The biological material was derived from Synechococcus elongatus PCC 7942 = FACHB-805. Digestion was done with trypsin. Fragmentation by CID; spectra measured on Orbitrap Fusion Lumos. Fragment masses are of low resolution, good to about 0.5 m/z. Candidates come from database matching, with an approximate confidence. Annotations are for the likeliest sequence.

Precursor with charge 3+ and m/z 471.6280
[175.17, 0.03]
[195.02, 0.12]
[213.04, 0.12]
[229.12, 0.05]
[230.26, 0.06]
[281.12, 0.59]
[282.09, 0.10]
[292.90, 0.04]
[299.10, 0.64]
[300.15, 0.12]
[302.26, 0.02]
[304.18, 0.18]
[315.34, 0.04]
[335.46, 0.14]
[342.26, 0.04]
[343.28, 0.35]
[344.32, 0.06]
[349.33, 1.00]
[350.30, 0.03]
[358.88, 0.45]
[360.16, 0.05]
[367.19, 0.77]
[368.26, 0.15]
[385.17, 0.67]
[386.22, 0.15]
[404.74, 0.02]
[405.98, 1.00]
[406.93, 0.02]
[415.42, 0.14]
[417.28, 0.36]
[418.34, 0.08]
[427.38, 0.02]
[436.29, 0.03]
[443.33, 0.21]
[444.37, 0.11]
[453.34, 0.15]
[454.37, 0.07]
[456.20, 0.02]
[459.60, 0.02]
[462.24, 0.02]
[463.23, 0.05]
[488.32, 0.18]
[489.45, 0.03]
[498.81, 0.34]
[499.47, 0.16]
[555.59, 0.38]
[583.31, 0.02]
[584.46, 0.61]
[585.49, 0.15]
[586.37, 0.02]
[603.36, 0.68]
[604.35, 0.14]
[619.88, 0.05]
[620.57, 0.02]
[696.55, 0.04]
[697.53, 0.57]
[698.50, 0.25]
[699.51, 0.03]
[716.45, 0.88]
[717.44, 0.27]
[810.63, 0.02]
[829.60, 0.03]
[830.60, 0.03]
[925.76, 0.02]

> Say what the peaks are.
175.17 [y(1)]; 304.18 [y(2)]; 417.28 [y(3)]; 488.32 [y(4)]; 603.36 [y(5)]; 716.45 [y(6)]; 358.88 [y(6)++]; 829.60 [y(7)]; 415.42 [y(7)++]; 343.28 [b(1)]; 584.46 [b(3)]; 697.53 [b(4)]; 810.63 [b(5)]; 405.98 [b(5)++]; 498.81 [b(7)++]; 555.59 [b(8)++]; 619.88 [b(9)++]; 453.34 [b(2)-H2O]; 315.34 [a(1)]; 443.33 [a(2)]; 418.34 [y(3) isotope]; 489.45 [y(4) isotope]; 585.49 [b(3) isotope]; 604.35 [y(5) isotope]; 698.50 [b(4) isotope]; 717.44 [y(6) isotope]

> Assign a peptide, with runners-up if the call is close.
* [TMT6plex]-LQIILDALER [0.99]

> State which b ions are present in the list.
b1, b3, b4, b5, b7, b8 and b9.

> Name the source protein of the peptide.
Cold shock protein (Synpcc7942_1911, Q31LX8), residues 38 to 47.